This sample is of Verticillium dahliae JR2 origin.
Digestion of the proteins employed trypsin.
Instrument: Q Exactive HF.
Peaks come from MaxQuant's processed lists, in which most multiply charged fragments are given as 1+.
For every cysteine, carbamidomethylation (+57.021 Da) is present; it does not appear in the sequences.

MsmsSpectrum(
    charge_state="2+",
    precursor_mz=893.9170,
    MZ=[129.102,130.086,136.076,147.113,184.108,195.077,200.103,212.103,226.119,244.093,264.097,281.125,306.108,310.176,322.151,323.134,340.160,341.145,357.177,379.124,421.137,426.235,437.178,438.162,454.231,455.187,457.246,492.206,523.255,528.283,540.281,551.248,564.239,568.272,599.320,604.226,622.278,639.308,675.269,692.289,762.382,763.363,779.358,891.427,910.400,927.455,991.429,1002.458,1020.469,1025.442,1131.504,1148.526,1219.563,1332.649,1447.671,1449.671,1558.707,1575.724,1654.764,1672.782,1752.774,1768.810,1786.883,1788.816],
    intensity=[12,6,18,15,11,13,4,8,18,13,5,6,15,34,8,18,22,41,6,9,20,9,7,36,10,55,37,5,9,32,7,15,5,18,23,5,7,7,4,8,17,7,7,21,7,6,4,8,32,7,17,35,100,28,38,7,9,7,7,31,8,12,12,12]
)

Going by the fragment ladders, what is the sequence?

From precursor m/z 893.9170 and charge 2+, the neutral mass comes to 1785.819 Da.

y series, reading in from the C-terminus, initial value water plus a proton (19.018):
y1 147.113: +128.095 = K
y2 310.176: +163.063 = Y
y3 457.246: +147.070 = F
y4 528.283: +71.037 = A
y5 599.320: +71.037 = A
y6 762.382: +163.062 = Y
y7 891.427: +129.045 = E
y8 1020.469: +129.042 = E
y9 1148.526: +128.057 = Q
y10 1219.563: +71.037 = A
y11 1332.649: +113.086 = L/I
y12 1447.671: +115.022 = D
y13 1575.724: +128.053 = Q
y14 1672.782: +97.058 = P
What remains between the final y ion and the whole peptide (MH+)? 114.04 = N

b series | from N-terminus | start H+ (1.007):
b2 212.103: +211.096 = a gap that fits N + P (order open)
b3 340.160: +128.057 = Q
b4 455.187: +115.027 = D
b5 568.272: +113.085 = L/I
b6 639.308: +71.036 = A
b ion 1025.442: +386.134 = a gap that this step does not resolve

NPQDIAQEEYAAFYK matches; calculated mass 1785.821 Da. The mass differences alone cannot distinguish L from I.

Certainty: 99%
What each peak is: 129.10 -> y1-H2O; 130.09 -> y1-NH3; 136.08 -> imm(Y); 147.11 -> y1; 184.11 -> a2; 195.08 -> b2-NH3; 200.10 -> AQ internal; 212.10 -> b2; 226.12 -> PQ internal; 244.09 -> QD internal; 310.18 -> y2; 322.15 -> b3-H2O; 323.13 -> b3-NH3; 340.16 -> b3; 341.15 -> PQD internal; 357.18 -> QDI internal; 437.18 -> b4-H2O; 438.16 -> b4-NH3; 454.23 -> PQDI internal; 455.19 -> b4; 457.25 -> y3; 528.28 -> y4; 540.28 -> a5; 551.25 -> b5-NH3; 568.27 -> b5; 599.32 -> y5; 622.28 -> b6-NH3; 639.31 -> b6; 762.38 -> y6; 779.36 -> y13-H2O++; 891.43 -> y7; 1002.46 -> y8-H2O; 1020.47 -> y8; 1025.44 -> b9; 1131.50 -> y9-NH3; 1148.53 -> y9; 1219.56 -> y10; 1332.65 -> y11; 1447.67 -> y12; 1558.71 -> y13-NH3; 1575.72 -> y13; 1654.76 -> y14-H2O; 1672.78 -> y14